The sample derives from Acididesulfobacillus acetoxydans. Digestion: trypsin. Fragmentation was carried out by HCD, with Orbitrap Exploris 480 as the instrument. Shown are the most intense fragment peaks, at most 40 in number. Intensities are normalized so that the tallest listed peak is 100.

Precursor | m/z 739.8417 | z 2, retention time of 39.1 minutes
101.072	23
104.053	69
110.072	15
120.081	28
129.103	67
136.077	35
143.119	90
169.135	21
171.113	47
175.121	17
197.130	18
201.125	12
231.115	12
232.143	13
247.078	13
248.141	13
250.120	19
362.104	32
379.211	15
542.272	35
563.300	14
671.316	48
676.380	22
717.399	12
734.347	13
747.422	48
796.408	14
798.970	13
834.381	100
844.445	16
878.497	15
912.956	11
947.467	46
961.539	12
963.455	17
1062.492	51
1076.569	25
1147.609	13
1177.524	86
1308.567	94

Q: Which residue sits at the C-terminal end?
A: Arginine (R).

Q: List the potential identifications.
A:
#1 AVMDDLYEYFGR (secure)

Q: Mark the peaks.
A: 175.121 -> y1; 232.143 -> y2; 379.211 -> y3; 542.272 -> y4; 671.316 -> y5; 834.381 -> y6; 947.467 -> y7; 1062.492 -> y8; 1177.524 -> y9; 1308.567 -> y10; 171.113 -> b2; 143.119 -> a2; 247.078 -> MD internal; 362.104 -> MDD internal; 104.053 -> immonium M; 120.081 -> immonium F; 136.077 -> immonium Y